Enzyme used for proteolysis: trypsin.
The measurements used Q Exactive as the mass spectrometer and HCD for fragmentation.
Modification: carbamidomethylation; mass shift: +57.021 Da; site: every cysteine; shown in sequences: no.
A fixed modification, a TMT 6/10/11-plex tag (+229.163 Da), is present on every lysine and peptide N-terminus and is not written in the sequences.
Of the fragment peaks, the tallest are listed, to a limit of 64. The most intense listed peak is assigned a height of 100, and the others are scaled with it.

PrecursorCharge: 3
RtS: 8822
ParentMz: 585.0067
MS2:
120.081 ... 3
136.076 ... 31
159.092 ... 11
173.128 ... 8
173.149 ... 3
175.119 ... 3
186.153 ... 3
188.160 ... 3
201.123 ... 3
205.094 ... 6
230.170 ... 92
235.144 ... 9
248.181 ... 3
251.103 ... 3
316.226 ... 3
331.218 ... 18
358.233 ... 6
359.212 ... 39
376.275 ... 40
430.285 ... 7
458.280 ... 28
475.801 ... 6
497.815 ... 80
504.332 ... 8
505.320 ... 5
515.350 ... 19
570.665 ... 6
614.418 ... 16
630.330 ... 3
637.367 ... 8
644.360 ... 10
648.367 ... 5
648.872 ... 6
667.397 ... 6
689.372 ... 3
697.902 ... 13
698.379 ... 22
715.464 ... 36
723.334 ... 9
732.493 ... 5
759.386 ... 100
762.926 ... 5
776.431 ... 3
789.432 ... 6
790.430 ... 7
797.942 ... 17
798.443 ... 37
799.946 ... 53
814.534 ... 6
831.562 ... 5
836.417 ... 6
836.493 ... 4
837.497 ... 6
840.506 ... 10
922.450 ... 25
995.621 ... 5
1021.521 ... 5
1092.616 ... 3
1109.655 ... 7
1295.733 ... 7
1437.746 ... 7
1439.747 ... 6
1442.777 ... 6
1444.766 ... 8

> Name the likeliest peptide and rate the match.
EVWDYVTVRK, 99%

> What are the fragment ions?
376.275 y_1; 316.226 y_3++; 732.493 y_4; 831.562 y_5; 497.815 y_6++; 1109.655 y_7; 1295.733 y_8; 648.367 y_8++; 697.902 y_9++; 359.212 b_1; 458.280 b_2; 644.360 b_3; 759.386 b_4; 922.450 b_5; 1021.521 b_6; 689.372 b_9++; 515.350 y_2-NH3; 614.418 y_3-NH3; 715.464 y_4-NH3; 358.233 y_4-NH3++; 814.534 y_5-NH3; 1092.616 y_7-NH3; 331.218 a_1; 430.285 a_2; 173.128 internal-VT-CO; 201.123 internal-VT; 136.076 Imm-Y; 159.092 Imm-W; 230.170 cleaved tag; 648.872 y_8++ isotope